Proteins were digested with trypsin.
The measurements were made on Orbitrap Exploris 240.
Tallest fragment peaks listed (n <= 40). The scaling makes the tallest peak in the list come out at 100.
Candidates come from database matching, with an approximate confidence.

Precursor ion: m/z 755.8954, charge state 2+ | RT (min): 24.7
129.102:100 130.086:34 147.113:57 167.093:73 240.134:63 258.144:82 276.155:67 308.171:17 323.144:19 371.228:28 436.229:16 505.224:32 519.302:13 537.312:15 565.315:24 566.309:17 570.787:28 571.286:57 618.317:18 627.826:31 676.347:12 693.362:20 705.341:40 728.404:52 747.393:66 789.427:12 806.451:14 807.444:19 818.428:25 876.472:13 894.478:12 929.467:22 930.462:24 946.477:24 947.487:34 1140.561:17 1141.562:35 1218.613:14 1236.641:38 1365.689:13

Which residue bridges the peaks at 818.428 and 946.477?
The step is 128.049; glutamine (Q) has residue mass 128.059 and matches it.

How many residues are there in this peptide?
Residues: 13.

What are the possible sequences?
EKIH(+57.02)QISLGGDEK
Estimated probability: 0.90

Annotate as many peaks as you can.
129.102 y1-H2O, 130.086 y1-NH3, 147.113 y1, 240.134 b2-H2O, 258.144 b2, 276.155 y2, 308.171 internal IH(+57.02), 323.144 internal H(+57.02)Q, 371.228 b3, 436.229 internal IH(+57.02)Q, 505.224 y5, 570.787 y10^2, 676.347 b5-NH3, 693.362 b5, 705.341 y7, 789.427 b6-NH3, 806.451 b6, 818.428 y8, 946.477 y9, 1140.561 y10, 1218.613 b11-NH3

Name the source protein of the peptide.
Propionyl CoA carboxylase beta subunit (lpg1827, Q5ZUH1, Legionella pneumophila), residues 31 to 43.

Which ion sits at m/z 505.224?
m/z 505.224 is labelled y5, which refers to the last 5 residues (GGDEK), charge 1+.

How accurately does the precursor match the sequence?
Referenced to the computed m/z of 755.8966, the error is -1.6 ppm.